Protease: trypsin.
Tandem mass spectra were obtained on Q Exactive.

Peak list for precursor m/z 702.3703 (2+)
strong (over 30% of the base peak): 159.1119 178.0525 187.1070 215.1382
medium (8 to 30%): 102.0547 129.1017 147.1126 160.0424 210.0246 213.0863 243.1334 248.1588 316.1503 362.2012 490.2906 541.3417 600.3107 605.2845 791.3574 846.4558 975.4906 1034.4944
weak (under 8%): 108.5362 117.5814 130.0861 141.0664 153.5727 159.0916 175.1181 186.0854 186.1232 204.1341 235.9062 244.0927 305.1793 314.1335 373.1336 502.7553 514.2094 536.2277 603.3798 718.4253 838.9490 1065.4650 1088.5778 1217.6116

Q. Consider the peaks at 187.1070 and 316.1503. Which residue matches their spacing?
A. For a gap of 129.0433, the match is glutamate (E), with residue mass 129.0426.

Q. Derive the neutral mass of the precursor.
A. 1402.726 Da = 2 × (m/z − 1.00728).

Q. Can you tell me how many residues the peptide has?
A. The peptide has 13 residues.

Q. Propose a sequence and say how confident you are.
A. SVELEENLKGTGK
Confidence: high

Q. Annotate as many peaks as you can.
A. a2 (159.1119); b2 (187.1070); b3 (316.1503); y1-18 (129.1017); y4 (362.2012); y9 (975.4906); E immonium (102.0547); y8 (846.4558); y11-18^2 (600.3107); y5 (490.2906); y1 (147.1126); int EEN (373.1336); y2-18 (186.1232); y11 (1217.6116); y10 (1088.5778); y2 (204.1341); y6 (603.3798); y1-17 (130.0861); y3 (305.1793)

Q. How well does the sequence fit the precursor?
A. Since the calculated m/z is 702.3725, the error works out to -3.1 ppm.